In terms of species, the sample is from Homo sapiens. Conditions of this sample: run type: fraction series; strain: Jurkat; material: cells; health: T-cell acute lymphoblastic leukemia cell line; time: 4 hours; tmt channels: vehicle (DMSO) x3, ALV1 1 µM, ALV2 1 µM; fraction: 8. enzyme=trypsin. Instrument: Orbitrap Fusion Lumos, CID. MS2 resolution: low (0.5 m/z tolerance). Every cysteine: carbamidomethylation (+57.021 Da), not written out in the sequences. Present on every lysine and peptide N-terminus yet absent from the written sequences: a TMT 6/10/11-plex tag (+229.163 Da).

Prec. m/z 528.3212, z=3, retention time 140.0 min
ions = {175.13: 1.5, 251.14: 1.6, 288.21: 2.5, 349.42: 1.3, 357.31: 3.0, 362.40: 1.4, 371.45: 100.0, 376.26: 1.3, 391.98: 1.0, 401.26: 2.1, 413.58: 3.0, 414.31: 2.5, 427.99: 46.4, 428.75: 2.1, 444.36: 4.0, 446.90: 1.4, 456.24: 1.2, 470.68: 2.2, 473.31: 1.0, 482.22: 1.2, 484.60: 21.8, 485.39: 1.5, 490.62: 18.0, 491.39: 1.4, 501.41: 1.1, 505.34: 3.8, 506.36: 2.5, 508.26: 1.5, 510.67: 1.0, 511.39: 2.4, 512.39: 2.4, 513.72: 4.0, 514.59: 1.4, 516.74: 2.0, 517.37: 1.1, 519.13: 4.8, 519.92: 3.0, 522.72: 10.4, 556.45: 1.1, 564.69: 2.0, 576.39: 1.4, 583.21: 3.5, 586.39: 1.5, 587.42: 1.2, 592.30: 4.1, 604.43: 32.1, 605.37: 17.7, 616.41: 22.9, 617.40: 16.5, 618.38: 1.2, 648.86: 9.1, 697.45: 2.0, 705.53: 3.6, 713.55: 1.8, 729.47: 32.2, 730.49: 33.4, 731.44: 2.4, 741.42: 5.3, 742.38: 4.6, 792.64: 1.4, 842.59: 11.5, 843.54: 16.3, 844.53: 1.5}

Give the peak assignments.
288.21 → y2
371.45 → b5++
401.26 → y3
427.99 → b6++
484.60 → b7++
490.62 → y8++
505.34 → b3
511.39 → y4-H2O
512.39 → y4-NH3
522.72 → parent-H2O+++
604.43 → b4
616.41 → y5
648.86 → b10++
729.47 → y6
741.42 → b5
842.59 → y7

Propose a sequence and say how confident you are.
SSTVHILSQLLR
Confidence: secure

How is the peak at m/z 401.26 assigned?
m/z 401.26 is labelled y3, which refers to the last 3 residues (LLR), charge 1+.

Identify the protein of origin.
Transcription termination factor 2 (TTF2, Q9UNY4), residues 911 to 922.